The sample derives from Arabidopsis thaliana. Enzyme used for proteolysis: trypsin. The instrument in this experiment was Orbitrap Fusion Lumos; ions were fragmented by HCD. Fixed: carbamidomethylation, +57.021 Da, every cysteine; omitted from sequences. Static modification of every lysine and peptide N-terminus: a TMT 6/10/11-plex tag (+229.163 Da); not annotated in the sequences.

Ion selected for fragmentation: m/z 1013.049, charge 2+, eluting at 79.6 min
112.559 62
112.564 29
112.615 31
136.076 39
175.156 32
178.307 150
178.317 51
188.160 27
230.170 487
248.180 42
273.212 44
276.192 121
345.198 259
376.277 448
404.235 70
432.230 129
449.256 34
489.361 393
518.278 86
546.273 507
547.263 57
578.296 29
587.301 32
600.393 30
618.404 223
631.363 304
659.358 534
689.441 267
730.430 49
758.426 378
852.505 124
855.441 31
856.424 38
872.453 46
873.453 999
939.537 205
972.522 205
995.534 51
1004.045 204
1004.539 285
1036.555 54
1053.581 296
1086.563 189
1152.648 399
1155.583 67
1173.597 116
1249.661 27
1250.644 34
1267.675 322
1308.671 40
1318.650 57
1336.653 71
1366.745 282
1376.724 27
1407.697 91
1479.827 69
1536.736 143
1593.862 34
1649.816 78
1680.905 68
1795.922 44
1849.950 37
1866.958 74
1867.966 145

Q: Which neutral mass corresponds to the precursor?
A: 2024.083 Da, obtained as 2 × (m/z − 1.00728).

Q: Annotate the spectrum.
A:
- 376.277: y1 +K
- 489.361: y2 +L
- 618.404: y3 +E
- 689.441: y4 +A
- 852.505: y5 +Y
- 939.537: y6 +S
- 1053.581: y7 +N
- 1152.648: y8 +V
- 1267.675: y9 +D
- 1366.745: y10 +V
- 1479.827: y11 +I
- 1593.862: y12 +N
- 1680.905: y13 +S
- 345.198: b1 +D
- 432.230: b2 +S
- 546.273: b3 +N
- 659.358: b4 +I
- 758.426: b5 +V
- 873.453: b6 +D
- 972.522: b7 +V
- 1086.563: b8 +N
- 1173.597: b9 +S
- 1336.653: b10 +Y
- 1407.697: b11 +A
- 1536.736: b12 +E
- 1649.816: b13 +L
- 600.393: y3-H2O
- 1036.555: y7-NH3
- 1249.661: y9-H2O
- 1250.644: y9-NH3
- 855.441: b6-H2O
- 856.424: b6-NH3
- 1155.583: b9-H2O
- 1318.650: b10-H2O
- 404.235: a2
- 518.278: a3
- 631.363: a4
- 730.430: a5
- 1308.671: a10
- 1004.045: precursor-H2O++
- 1004.539: precursor-NH3++
- 136.076: immonium Y
- 230.170: intact tag

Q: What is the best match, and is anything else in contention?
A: DSNIVDVNSYAELK
Match probability: 99%

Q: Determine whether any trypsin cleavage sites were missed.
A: No missed cleavages.

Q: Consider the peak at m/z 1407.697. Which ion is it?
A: The ion at m/z 1407.697 is b11, corresponding to the first 11 residues (DSNIVDVNSYA), charge 1+.

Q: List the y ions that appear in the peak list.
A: y1, y2, y3, y4, y5, y6, y7, y8, y9, y10, y11, y12 and y13.

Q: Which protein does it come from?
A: Proline--tRNA ligase, chloroplastic/mitochondrial (OVA6, Q9FYR6), residues 468 to 481; it is shared, with other genes numbering 1.